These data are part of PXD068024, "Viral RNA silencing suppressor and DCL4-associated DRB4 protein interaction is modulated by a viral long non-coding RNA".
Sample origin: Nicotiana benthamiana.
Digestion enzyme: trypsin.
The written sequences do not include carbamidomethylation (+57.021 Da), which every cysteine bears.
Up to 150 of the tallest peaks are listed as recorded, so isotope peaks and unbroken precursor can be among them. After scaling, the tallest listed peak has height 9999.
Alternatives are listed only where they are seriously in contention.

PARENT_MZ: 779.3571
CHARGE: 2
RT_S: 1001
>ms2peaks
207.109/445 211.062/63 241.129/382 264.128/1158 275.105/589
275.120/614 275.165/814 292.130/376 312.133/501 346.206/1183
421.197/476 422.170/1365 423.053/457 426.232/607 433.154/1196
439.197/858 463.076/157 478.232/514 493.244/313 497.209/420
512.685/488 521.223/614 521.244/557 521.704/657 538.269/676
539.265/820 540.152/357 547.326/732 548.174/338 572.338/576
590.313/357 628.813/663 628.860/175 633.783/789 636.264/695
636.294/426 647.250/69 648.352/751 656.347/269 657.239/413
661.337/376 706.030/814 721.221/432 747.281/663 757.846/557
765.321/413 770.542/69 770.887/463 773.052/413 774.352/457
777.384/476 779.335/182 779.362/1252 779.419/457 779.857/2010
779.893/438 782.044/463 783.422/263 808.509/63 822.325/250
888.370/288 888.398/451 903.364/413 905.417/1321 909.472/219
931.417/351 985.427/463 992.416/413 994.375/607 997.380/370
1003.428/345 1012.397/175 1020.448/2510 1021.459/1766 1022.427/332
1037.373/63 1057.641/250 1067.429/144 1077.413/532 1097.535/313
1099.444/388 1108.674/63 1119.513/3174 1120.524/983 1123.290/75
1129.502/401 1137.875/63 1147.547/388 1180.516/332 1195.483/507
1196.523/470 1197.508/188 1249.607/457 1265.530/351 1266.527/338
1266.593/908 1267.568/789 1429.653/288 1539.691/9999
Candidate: QYFVDEDDTVAQK
ID confidence: 99%
Chemical formula: C68H100N16O26
Calculated monoisotopic mass: 1556.6995 Da
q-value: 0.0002
Measured neutral mass: 1556.700 Da
Order not fixed by the main ion series: E6-D8, T9-V10, A11-K13
Fragment annotation:
y10: 1119.513
y9: 1020.448
p^2 M+1: 779.857
y9 M+1: 1021.459
b3-NH3: 422.170
y8: 905.417
p^2: 779.362
y3: 346.206
y10 M+1: 1120.524
y11: 1266.593
b3: 439.197
b5-NH3: 636.264
b4: 538.269
b8-H2O: 994.375
b2-NH3: 275.105
b4-NH3: 521.244
b10-NH3: 1195.483
y8-NH3: 888.398
b6-NH3: 765.321
b2: 292.130
b11-H2O: 1265.530
y9-NH3: 1003.428
b11-H2O M+1: 1266.527
y12: 1429.653
b8: 1012.397